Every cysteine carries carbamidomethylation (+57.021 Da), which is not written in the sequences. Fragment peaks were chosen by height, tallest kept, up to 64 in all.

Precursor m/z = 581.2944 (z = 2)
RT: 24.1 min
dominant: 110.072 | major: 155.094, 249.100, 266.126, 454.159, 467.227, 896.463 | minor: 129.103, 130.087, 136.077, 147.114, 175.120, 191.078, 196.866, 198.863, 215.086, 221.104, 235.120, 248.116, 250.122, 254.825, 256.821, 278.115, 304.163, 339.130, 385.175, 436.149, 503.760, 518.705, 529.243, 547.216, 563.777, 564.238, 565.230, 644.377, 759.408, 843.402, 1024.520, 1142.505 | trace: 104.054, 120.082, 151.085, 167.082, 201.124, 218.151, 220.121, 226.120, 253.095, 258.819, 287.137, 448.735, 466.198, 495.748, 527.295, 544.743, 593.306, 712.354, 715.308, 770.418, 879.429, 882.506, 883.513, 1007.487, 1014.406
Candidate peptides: {"HQHDNLIER": 0.99}
Mods: none; Theoretical neutral mass: 1160.5687 Da; Intensity explained: 42%; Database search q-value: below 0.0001; Protein match: Cargo-transport protein YPP1 (YPP1, A0A1D8PL54); Residues: 882-890; Species: Candida albicans; Measured neutral mass: 1160.574 Da
Identified fragments: 110.07 = immonium H; 896.46 = y7; 266.13 = b2; 249.10 = b2-NH3; 175.12 = y1; 759.41 = y6; 644.38 = y5; 503.76 = y8-H2O^2; 1024.52 = y8; 248.12 = b2-H2O; 385.18 = b3-H2O; 304.16 = y2; 448.74 = y7^2; 253.10 = int HD; 287.14 = y2-NH3; 1007.49 = y8-NH3; 879.43 = y7-NH3

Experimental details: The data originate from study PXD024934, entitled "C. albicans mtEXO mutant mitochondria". Species: Candida albicans. Recorded for this sample: material: isolated mitochondria; extract: FASP trypsin digest. The peptides result from digestion with trypsin. Fragment spectra were generated by HCD and measured on LTQ Orbitrap Elite.